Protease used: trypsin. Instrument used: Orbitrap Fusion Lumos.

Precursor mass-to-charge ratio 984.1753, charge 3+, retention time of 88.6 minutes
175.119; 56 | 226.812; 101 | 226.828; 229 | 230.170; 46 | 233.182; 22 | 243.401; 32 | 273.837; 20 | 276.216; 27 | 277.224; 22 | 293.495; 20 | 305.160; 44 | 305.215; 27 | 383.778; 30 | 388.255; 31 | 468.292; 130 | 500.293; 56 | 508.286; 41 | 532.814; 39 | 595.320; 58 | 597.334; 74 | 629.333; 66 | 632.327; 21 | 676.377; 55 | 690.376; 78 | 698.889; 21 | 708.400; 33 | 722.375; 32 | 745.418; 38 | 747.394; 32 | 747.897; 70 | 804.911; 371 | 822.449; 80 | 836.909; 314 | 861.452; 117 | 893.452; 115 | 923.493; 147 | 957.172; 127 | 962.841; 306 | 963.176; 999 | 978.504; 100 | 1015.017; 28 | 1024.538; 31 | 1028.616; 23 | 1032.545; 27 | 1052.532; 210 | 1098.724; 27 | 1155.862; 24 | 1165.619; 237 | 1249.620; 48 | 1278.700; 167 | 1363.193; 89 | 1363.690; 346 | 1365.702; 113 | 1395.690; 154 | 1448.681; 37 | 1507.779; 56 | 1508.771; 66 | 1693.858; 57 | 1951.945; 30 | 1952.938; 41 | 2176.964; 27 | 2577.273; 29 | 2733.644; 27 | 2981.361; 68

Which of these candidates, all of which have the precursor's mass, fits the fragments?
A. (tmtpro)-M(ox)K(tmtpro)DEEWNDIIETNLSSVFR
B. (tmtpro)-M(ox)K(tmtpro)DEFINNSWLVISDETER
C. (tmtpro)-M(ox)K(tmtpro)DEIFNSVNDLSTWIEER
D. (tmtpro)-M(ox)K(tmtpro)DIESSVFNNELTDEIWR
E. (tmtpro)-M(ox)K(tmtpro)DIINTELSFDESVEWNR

A - (tmtpro)-M(ox)K(tmtpro)DEEWNDIIETNLSSVFR. Tally of matched b and y ions: 17 for A, 4 for B, 4 for C, 4 for D and 3 for E.

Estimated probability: 0.99
Annotation: 175.119 -> y1, 305.160 -> y2-17, 305.215 -> cleaved tag, 500.293 -> b3^2+, 508.286 -> y4, 595.320 -> y5, 629.333 -> b5^2+, 708.400 -> y6, 722.375 -> b6^2+, 822.449 -> y7, 836.909 -> b8^2+, 893.452 -> b9^2+, 923.493 -> y8, 962.841 -> precursor-64^3+, 963.176 -> precursor-64^3+ isotope, 978.504 -> precursor-17^3+, 1052.532 -> y9, 1165.619 -> y10, 1278.700 -> y11, 1507.779 -> y13, 1508.771 -> y13 isotope, 1693.858 -> y14, 1951.945 -> y16, 1952.938 -> y16 isotope